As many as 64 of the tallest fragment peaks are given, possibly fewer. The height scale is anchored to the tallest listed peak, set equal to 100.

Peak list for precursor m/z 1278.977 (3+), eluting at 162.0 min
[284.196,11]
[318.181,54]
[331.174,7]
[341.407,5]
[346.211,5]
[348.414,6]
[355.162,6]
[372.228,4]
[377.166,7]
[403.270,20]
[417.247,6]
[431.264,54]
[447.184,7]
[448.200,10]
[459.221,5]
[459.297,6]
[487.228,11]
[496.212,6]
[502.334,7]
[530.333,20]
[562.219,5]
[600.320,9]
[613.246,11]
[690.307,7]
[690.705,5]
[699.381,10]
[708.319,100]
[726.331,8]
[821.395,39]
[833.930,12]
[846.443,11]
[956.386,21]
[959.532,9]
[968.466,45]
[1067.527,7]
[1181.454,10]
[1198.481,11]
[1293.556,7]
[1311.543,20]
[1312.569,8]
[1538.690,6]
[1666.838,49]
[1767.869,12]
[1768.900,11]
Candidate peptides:
#1 FVALVPQEEELDDQNIQVTPGGFQLVFLPYADDK	90%
Modifications: none
Molecular formula: C176H264N40O56
Theoretical neutral mass: 3833.9040 Da
Share of listed intensity explained: 72%
From protein: X-ray repair cross-complementing protein 6 (Xrcc6, P23475)
Position in protein: 408-441
Measured neutral mass: 3833.909 Da
Peptide ends: one end was not made by the enzyme
Order taken from the database: F1-A3, P6-V18, P20-L25, P29-Y30, D32-K34
Assignments: y3 = 377.166, y4 = 448.200, y6 = 708.319, y7 = 821.395, y8 = 968.466, y9 = 1067.527, y15 = 1666.838, y15++ = 833.930, y16 = 1767.869, b3 = 318.181, b4 = 431.264, b5 = 530.333, y6-H2O = 690.307, a4 = 403.270, a5 = 502.334, internal VAL = 284.196, internal PQE = 355.162, internal PYAD = 447.184, internal PGGFQ = 487.228, internal PQEEE = 613.246, internal PQEEEL = 726.331

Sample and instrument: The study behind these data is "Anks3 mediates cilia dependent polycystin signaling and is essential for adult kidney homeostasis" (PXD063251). Organism of origin: Mus musculus. The sample: strain: Pkd1 flox/flox; Pax8rtTA; TetOCre; material: primary kidney cell culture; extract: anti-Anks3 immunoprecipitate, 75 kDa gel band. Digestion of the proteins employed trypsin. MS used: Q Exactive Plus.